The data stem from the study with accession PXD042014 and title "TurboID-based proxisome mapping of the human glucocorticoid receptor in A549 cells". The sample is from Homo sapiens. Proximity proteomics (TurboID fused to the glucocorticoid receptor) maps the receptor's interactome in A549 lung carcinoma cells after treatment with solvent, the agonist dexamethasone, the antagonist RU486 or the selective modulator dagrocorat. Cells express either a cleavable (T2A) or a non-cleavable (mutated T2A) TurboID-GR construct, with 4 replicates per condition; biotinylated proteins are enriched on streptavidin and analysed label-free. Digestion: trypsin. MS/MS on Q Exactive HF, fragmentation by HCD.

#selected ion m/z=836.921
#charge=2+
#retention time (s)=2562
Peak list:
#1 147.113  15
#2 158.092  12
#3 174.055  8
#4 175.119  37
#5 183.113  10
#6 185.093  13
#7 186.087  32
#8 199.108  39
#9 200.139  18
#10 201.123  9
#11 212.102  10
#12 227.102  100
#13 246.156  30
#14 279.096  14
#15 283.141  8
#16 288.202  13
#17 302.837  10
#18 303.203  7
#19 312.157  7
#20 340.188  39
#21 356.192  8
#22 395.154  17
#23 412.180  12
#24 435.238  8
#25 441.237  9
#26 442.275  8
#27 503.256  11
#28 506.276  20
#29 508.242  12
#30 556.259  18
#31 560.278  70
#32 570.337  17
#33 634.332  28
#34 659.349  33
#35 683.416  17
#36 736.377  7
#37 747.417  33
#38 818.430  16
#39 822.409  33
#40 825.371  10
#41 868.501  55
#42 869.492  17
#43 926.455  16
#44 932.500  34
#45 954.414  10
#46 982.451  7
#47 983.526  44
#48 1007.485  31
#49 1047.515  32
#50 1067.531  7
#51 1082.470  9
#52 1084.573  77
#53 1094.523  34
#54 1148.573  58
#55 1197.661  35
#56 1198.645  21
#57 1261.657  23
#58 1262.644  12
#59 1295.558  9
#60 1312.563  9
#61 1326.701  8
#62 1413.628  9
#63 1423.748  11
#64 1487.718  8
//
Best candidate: ANPELTDGQIQAM(ox)LR
Conf.: 99%
Modified residues: oxidation on M13; Elemental formula: C69H117N21O25S; Calculated monoisotopic mass: 1671.8250 Da; Intensity explained: 52%; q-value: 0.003; Taxon: Homo sapiens
Peak assignments:
y1: 175.119
y2: 288.202
y3: 435.238
y4: 506.276
y5: 634.332
y6: 747.417
y8: 932.500
y9: 1047.515
y10: 1148.573
y11: 1261.657
b2: 186.087
b3: 283.141
b4: 412.180
y4-CH4SO: 442.275
y5-CH4SO: 570.337
y6-CH4SO: 683.416
y8-CH4SO: 868.501
y9-CH4SO: 983.526
y10-CH4SO: 1084.573
y11-CH4SO: 1197.661
y12-CH4SO: 1326.701
y13-CH4SO: 1423.748
b4-NH3: 395.154
b5-NH3: 508.242
a2: 158.092
internal PEL: 340.188
internal PELT: 441.237
internal PELTD: 556.259